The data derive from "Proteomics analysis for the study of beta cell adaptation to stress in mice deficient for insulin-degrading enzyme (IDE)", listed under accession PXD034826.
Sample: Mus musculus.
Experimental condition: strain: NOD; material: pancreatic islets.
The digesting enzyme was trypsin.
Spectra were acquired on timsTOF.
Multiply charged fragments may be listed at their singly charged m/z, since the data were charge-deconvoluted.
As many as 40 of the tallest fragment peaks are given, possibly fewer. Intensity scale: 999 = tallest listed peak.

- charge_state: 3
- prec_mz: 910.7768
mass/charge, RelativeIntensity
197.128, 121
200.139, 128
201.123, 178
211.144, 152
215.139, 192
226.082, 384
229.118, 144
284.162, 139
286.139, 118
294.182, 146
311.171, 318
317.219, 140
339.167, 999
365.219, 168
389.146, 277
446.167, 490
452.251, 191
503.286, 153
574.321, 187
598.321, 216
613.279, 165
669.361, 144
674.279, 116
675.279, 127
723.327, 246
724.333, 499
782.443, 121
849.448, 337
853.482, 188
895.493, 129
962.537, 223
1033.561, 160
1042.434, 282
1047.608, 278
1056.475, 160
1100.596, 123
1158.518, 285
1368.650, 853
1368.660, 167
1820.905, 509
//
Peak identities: 317.219 y2, 503.286 y4, 574.321 y5, 849.448 y7, 962.537 y8, 1033.561 y9, 613.279 b6, 1042.434 b10
Peptide call: DPDTAIDDAQVELDAQALFQAGELK(cam), 0.25; alternatively DPDTAIDDAQVELDAQALFQAGE(cam)LK, 0.10
These differ only in where the modification sits.
Neutral mass: 2729.309 Da